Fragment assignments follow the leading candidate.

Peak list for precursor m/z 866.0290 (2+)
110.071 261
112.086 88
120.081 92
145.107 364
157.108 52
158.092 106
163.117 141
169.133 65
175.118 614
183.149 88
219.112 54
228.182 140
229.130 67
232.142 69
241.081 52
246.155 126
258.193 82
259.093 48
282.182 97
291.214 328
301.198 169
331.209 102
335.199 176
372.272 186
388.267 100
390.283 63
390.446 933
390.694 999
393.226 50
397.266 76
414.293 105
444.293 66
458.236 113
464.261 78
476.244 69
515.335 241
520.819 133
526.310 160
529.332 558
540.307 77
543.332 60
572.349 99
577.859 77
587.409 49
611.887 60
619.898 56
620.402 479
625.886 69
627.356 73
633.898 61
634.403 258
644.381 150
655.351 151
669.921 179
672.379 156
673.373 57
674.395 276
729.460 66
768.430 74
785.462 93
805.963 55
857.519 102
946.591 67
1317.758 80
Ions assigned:
112.086: immonium R-NH3
120.081: immonium F
145.107: intact tag
157.108: y1-H2O
158.092: y1-NH3
175.118: y1
219.112: int. AF
229.130: y2-NH3
241.081: int. EE-H2O
246.155: y2
258.193: b1
259.093: int. EE
282.182: int. PIA
393.226: y3
397.266: b2-NH3
414.293: b2
464.261: y4
515.335: a3
520.819: b6-NH3(2+)
526.310: b3-NH3
529.332: b6(2+)
543.332: b3
577.859: b7(2+)
625.886: b8-NH3(2+)
634.403: b8(2+)
644.381: a4
655.351: b4-NH3
669.921: b9(2+)
672.379: b4
673.373: b4 isotope
674.395: y6
768.430: b5-NH3
785.462: b5
857.519: parent-NH3(2+)
946.591: y7
1317.758: y10
Peptide candidates: {"[+144.1021]-LREELK[+144.1021]PIAFAR": "99%"}
Molecular formula: C74[13C]6H135N21[15N]2O19
Mass error: -0.7 ppm
Intensity explained: 50%
Bonds covered: 11 of 11
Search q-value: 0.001
Source protein: Lipoamide acyltransferase component of branched-chain alpha-keto acid dehydrogenase complex, mitochondrial (DBT, P11182)
Measured neutral mass: 1730.043 Da
Residues whose order the peaks leave open: none

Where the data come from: Sample source (organism): Homo sapiens. Sample details: strain: HCT116; material: cells; health: colorectal cancer; itraq mix: metastatic clone (116, 117) vs non-metastatic parent clone (114, 115). The digestion used trypsin. For these measurements the instrument was LTQ Orbitrap Velos.